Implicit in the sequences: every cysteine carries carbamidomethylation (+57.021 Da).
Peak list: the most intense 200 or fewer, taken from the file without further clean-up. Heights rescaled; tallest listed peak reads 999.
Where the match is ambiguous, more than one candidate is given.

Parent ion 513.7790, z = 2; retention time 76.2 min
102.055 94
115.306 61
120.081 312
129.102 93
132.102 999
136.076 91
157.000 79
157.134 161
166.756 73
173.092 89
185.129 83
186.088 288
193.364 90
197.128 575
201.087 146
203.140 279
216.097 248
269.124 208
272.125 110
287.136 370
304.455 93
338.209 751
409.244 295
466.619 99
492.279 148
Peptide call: (-17.03)-QIIATNAEAL
Probability correct: 0.90
Close rivals: none
Modified residues: cyclisation to pyroglutamate on the N-terminus
Chemical formula: C45H75N11O16
Theoretical neutral mass: 1025.5393 Da
Precursor error: +4.0 ppm
Explained intensity: 80%
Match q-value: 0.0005
From protein: 6-phospho-beta-glucosidase (bglA, A0A0B7GVP2)
Precursor neutral mass: 1025.543 Da
Annotation:
102.055 → imm E
132.102 → y1
173.092 → AT internal
185.129 → y2-H2O
186.088 → NA internal
197.128 → a2
201.087 → AE internal
203.140 → y2
216.097 → TN internal
269.124 → ATN-H2O internal
272.125 → AEA internal
287.136 → ATN internal
338.209 → b3
409.244 → b4
492.279 → b5-H2O

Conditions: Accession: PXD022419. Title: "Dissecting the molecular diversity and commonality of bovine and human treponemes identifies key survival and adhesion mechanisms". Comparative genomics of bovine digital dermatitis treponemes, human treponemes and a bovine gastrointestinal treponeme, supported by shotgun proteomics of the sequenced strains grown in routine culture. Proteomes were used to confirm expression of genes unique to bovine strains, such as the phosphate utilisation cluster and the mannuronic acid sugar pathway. The sample: material: cell pellet. Proteins were digested with trypsin. Note that the instrument was Q Exactive.